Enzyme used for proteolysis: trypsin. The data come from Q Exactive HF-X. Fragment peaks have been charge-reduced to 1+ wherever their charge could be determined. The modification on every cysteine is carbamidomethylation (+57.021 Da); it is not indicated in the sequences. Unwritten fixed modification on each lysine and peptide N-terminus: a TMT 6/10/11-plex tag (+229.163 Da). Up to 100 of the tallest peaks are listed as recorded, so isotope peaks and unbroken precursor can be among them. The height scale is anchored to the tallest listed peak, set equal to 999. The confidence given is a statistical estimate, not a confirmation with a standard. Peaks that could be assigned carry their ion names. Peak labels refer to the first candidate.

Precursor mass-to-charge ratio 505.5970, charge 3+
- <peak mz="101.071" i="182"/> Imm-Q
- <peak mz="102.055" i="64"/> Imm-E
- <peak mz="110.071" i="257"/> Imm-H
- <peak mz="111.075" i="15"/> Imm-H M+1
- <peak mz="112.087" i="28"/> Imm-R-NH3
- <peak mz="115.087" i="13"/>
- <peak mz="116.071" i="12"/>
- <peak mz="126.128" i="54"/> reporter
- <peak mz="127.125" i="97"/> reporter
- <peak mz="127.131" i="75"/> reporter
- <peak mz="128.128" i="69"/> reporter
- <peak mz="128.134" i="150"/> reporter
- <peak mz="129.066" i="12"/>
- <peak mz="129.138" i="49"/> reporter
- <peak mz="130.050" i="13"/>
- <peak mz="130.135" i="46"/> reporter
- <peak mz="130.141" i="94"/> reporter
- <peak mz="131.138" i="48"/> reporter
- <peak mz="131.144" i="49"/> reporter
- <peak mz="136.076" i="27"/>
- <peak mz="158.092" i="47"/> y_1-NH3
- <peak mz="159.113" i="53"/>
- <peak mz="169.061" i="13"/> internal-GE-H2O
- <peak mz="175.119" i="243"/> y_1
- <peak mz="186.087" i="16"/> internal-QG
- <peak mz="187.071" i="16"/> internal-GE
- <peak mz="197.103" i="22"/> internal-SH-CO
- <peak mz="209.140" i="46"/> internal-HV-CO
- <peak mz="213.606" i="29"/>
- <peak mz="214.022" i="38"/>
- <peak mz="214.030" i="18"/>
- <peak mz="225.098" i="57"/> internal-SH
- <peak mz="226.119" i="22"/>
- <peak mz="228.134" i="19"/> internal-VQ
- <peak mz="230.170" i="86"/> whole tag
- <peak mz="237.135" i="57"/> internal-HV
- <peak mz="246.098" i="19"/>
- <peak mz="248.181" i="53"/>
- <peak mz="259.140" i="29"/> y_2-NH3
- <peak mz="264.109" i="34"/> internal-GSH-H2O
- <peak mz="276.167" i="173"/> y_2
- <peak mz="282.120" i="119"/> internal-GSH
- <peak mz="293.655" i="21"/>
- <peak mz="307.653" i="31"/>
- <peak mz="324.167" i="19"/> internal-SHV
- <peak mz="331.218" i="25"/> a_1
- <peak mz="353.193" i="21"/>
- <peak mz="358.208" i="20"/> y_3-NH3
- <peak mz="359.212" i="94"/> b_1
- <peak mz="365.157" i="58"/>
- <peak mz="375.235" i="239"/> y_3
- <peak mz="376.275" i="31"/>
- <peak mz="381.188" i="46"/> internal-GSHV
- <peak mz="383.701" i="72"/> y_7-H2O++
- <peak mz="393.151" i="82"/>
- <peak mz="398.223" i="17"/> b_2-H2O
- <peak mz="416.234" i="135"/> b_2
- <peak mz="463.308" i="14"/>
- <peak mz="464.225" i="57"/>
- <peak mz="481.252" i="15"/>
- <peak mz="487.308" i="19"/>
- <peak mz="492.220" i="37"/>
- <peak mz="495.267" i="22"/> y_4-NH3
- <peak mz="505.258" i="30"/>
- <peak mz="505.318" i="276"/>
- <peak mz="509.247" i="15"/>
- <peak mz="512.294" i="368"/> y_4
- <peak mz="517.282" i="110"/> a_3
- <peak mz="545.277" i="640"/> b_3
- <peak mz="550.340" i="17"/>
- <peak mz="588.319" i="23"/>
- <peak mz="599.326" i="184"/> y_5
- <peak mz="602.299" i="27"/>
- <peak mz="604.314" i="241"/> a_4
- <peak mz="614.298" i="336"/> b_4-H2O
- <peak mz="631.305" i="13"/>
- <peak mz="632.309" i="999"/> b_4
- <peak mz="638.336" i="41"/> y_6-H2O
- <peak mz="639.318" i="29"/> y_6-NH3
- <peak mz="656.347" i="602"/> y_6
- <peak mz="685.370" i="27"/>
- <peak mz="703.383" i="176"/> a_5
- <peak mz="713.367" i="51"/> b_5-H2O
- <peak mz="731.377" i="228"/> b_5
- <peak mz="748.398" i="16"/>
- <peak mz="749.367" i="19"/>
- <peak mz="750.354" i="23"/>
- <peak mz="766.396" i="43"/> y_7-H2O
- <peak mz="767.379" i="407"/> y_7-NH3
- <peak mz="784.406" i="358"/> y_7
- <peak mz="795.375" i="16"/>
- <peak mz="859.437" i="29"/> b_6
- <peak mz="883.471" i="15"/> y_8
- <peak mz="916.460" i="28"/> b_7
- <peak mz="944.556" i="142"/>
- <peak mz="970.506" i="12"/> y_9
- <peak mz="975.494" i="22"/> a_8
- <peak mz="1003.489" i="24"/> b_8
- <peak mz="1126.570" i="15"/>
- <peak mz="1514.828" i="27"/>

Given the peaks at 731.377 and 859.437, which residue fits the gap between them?
Subtraction gives 128.060, which matches the residue mass of glutamine (Q) (128.059).

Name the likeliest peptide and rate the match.
EGESVQGSHVTR (near certain, 99%)

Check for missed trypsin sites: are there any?
Missed cleavages: none.

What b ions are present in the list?
b1, b2, b3, b4, b5, b6, b7 and b8.

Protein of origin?
SEC14-like protein 1 (SEC14L1, Q92503), residues 616 to 627.